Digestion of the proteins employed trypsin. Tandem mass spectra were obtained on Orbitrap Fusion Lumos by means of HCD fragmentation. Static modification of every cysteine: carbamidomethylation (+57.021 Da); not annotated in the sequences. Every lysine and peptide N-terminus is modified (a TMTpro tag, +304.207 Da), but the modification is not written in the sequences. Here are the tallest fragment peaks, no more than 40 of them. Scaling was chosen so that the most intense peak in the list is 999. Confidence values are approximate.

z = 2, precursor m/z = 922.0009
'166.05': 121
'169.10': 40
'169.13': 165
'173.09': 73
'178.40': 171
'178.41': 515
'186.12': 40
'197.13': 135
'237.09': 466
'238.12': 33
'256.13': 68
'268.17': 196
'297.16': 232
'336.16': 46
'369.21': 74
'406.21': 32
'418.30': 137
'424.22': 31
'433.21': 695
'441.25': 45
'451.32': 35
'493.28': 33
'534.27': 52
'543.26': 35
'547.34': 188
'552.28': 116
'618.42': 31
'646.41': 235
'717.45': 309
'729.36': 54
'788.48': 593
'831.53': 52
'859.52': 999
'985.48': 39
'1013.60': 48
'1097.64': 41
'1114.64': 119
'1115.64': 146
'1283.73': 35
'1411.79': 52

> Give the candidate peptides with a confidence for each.
LEVAAAPGTPAQPVAM[Oxidation] [confident]

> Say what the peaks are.
y1 (166.05) | AP internal (169.10) | PV-CO internal (169.13) | y2-CH4SO (173.09) | PV internal (197.13) | y2 (237.09) | PGT-H2O internal (238.12) | PGT internal (256.13) | PVA internal (268.17) | PAQ internal (297.16) | y3 (336.16) | y4-CH4SO (369.21) | b1 (418.30) | PGTPA internal (424.22) | y4 (433.21) | PAQPV internal (493.28) | b2 (547.34) | PGTPAQ internal (552.28) | a3 (618.42) | b3 (646.41) | b4 (717.45) | y7 (729.36) | b5 (788.48) | a6 (831.53) | b6 (859.52) | b8 (1013.60) | b9 (1114.64) | b9 iso1 (1115.64)

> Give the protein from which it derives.
COMM domain-containing protein 4 (COMMD4, Q9H0A8), residues 159 to 174.

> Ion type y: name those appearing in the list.
y1, y2, y3, y4 and y7.

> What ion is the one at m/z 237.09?
At m/z 237.09: y2, corresponding to the last 2 residues (AM), charge 1+.

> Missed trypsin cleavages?
No site was missed.